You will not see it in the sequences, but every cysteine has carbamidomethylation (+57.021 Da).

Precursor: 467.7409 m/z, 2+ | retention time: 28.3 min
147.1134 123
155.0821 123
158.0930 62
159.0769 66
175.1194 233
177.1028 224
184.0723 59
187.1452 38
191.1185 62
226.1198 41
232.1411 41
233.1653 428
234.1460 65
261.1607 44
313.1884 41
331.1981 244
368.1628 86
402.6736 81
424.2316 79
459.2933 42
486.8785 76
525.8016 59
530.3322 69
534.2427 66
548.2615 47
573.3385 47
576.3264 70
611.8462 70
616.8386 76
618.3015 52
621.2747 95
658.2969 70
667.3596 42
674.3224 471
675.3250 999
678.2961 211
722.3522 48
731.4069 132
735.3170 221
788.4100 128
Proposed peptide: FIGNNVDR [85%]
Modifications: none; Elemental formula: C40H63N13O13; Error: +0.4 ppm; Intensity explained: 24%; Backbone bonds with an ion: 2 of 7; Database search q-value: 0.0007; Observed mass: 933.467 Da; Residues whose order the peaks leave open: F1-I2, G3-D7
Marked peaks: [(158.09, "y1-NH3"), (175.12, "y1"), (233.17, "a2"), (261.16, "b2"), (674.32, "y6")]

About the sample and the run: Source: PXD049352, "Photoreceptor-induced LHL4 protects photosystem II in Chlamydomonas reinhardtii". This one is from Chlamydomonas reinhardtii. The study examines how the LHC-like protein LHL4, induced by UV-B and blue light photoreceptor signalling in Chlamydomonas reinhardtii, protects photosystem II under light stress. Crosslinking mass spectrometry was applied to LHL4-containing blue native gel bands from thylakoids to map its interaction with monomeric photosystem II core complexes. Proteins were proteolysed with trypsin. The instrument in this experiment was Orbitrap Exploris 480.